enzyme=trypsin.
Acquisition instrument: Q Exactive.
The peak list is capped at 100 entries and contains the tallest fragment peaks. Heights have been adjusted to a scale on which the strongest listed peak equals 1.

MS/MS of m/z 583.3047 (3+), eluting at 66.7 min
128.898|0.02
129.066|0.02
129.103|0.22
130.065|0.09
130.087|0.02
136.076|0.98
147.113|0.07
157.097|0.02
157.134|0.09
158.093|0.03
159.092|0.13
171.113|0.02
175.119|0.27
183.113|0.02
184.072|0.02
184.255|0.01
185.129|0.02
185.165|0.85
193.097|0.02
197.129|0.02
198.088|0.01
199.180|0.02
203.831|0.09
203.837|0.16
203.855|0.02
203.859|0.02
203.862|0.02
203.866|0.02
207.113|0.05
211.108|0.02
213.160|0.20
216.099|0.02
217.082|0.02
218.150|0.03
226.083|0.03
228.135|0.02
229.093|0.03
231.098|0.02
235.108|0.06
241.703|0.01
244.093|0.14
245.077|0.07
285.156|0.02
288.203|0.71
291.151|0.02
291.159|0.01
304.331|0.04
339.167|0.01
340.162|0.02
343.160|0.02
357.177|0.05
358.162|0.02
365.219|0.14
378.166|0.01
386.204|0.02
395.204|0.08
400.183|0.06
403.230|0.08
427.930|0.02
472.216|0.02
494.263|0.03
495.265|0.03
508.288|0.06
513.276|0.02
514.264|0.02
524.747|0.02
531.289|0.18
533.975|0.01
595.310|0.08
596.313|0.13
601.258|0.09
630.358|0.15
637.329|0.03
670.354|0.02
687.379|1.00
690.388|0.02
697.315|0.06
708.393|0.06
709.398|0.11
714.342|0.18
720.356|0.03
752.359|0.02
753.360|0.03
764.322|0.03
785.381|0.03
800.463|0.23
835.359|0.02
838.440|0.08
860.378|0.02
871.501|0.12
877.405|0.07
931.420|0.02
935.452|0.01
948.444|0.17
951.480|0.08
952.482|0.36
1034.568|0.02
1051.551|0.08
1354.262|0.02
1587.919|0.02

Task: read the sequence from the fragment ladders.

The neutral mass calculated from the precursor m/z 583.3047 and charge 3+ is 1746.892 Da.

Beginning at water plus a proton (19.018), read the y ions from the C-terminus:
y1 175.119: +156.101 = R
y2 288.203: +113.084 = L/I
y3 403.230: +115.027 = D
y4 531.289: +128.059 = Q
y5 630.358: +99.069 = V
y6 687.379: +57.021 = G
y7 800.463: +113.084 = L/I
y8 871.501: +71.038 = A
y9 1034.568: +163.067 = Y
Subtract the last y ion from the whole peptide (MH+): 713.33 = an unread stretch

The b-ion series, read from the N-terminus, with a start of 1.007 (one proton):
b2 229.093: +228.086 = maybe M + P, or N + N; order not shown
b4 472.216: +243.123 = maybe D + K, or R + S; order not shown
b5 601.258: +129.042 = E
b6 714.342: +113.084 = L/I
b7 877.405: +163.063 = Y
b8 948.444: +71.039 = A

Result: <228.086><243.123>ELYALGVQDLR, incomplete where a mass is shown. Read L as L or I.

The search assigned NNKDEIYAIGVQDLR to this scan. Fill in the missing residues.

- NN: calculated 228.086, observed 228.086
- KD: calculated 243.122, observed 243.123
Peptide mass: 1746.890 Da (calculated).

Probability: 99%
Ion assignments:
internal-GV-CO 129.10
imm. Y 136.08
internal-GV 157.10
internal-AI-CO 157.13
y1-NH3 158.09
internal-IG 171.11
y1 175.12
internal-AI 185.13
internal-YA-CO 207.11
internal-QD-CO 216.10
internal-DE-CO 217.08
internal-VQ 228.14
b2 229.09
internal-YA 235.11
internal-QD 244.09
internal-DE 245.08
internal-GVQ 285.16
y2 288.20
b3-NH3 340.16
internal-VQD 343.16
internal-QDL 357.18
internal-DEI 358.16
y3-NH3 386.20
internal-GVQD 400.18
y3 403.23
b4 472.22
y4-H2O 513.28
y4-NH3 514.26
y4 531.29
b5 601.26
y5 630.36
y6-NH3 670.35
y6 687.38
b6-NH3 697.32
b6 714.34
y7 800.46
b7-NH3 860.38
y8 871.50
b7 877.41
b8-NH3 931.42
b8 948.44
y9 1034.57